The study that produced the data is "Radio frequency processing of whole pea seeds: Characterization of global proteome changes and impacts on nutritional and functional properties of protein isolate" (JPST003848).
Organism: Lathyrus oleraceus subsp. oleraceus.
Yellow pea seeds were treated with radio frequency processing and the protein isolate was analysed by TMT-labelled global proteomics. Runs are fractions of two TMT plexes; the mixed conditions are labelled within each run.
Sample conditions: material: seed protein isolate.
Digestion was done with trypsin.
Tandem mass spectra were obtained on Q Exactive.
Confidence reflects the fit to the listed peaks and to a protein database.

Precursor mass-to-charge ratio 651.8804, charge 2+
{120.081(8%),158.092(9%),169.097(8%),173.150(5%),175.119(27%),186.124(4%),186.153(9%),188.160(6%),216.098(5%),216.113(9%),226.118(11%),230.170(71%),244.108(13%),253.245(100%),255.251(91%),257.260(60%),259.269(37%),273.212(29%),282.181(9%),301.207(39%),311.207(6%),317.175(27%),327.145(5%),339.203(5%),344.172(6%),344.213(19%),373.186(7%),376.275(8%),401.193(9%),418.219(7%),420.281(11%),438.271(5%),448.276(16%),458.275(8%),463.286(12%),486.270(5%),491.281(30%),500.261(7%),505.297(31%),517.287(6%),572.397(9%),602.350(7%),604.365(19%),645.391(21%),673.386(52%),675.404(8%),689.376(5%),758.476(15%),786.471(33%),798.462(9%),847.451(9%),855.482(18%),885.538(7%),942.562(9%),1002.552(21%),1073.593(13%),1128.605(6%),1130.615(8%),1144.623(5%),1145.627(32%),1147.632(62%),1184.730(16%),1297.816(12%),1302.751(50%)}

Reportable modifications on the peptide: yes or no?
Yes, it has a TMT 6/10/11-plex tag on the N-terminus.

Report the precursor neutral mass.
It is 1301.746 Da, since (m/z − 1.00728) × 2 gives that value.

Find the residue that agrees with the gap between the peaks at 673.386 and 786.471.
Taking the difference yields 113.085, in agreement with leucine or isoleucine (L/I), residue mass 113.084.

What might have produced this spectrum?
[TMT6plex]-AFGPALVGWR
Probability: 0.99

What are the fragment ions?
230.170 [cleaved tag], 673.386 [b5], 1302.751 [p], 301.207 [b1], 786.471 [b6], 505.297 [b3], 273.212 [a1], 175.119 [y1], 645.391 [a5], 1002.552 [y9], 855.482 [y8], 448.276 [b2], 758.476 [a6], 420.281 [a2], 226.118 [int GPA], 158.092 [y1-NH3], 798.462 [y7], 282.181 [int PAL], 401.193 [y3-NH3], 942.562 [b8], 120.081 [imm F], 373.186 [int FGPA], 500.261 [y4-NH3], 418.219 [y3], 602.350 [b4], 885.538 [b7], 517.287 [y4], 344.172 [y2-NH3], 339.203 [int GPAL], 438.271 [int PALVG]
Another precursor seems to contribute: [TMT6plex]-NFLAGDEDNVISQIQRPVK[TMT6plex] [z=4] - 376.275 [y1], 491.281 [b2], 572.397 [y3], 604.365 [b3], 675.404 [b4], 847.451 [b6], 1184.730 [y8], 1297.816 [y9]